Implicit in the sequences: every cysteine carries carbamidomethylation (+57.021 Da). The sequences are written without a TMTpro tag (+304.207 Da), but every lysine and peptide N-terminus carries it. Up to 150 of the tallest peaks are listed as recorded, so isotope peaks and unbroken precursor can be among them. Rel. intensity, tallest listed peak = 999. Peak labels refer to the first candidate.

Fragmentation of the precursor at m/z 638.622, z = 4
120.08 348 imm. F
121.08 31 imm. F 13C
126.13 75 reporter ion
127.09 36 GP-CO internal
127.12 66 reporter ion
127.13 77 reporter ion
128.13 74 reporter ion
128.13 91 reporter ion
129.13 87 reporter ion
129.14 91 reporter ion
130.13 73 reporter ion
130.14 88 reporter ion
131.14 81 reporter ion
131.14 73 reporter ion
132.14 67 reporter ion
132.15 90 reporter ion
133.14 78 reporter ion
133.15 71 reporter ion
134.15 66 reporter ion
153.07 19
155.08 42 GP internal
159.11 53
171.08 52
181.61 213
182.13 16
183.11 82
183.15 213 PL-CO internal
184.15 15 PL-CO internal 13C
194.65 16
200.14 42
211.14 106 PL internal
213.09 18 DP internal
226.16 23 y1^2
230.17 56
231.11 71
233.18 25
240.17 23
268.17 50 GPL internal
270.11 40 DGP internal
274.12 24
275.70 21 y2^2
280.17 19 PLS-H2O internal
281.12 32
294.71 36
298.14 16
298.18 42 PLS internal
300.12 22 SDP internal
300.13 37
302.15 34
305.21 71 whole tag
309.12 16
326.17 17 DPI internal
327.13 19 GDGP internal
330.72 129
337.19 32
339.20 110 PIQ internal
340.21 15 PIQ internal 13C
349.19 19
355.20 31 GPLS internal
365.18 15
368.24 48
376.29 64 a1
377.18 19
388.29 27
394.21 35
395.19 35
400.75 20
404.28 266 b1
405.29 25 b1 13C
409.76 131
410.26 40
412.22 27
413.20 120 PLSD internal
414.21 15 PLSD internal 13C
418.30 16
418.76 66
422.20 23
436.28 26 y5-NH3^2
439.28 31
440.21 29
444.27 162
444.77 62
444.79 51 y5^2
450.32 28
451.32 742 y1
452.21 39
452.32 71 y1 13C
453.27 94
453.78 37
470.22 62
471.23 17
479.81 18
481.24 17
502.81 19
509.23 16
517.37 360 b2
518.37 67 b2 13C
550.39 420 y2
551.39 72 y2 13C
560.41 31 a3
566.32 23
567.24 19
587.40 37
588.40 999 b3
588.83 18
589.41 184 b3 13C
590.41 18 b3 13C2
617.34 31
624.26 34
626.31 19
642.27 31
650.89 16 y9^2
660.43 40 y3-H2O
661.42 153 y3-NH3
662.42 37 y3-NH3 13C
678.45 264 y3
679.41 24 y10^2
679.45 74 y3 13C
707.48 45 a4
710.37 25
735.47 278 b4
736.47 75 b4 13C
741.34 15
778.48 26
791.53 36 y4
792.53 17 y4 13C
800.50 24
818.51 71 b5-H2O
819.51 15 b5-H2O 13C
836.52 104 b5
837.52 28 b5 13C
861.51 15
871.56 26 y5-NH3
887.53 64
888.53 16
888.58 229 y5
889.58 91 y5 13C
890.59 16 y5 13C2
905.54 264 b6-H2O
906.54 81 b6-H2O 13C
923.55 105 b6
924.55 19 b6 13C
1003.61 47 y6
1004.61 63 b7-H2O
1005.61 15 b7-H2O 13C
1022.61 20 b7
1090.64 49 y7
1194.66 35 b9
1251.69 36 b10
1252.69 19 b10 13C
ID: VLAFTSVGDGPLSDPIQVK (near certain, 99%)
Modifications: only the fixed ones | Matched intensity: 77% | Backbone bonds with an ion: 16 of 18 | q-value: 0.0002 | Organism: Homo sapiens | Stretches of unproven order: G8-D9, P11-L12

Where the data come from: In terms of species, the sample is from Homo sapiens. The digest was prepared with trypsin. Peptides were fragmented with HCD and the spectra were recorded on Orbitrap Eclipse.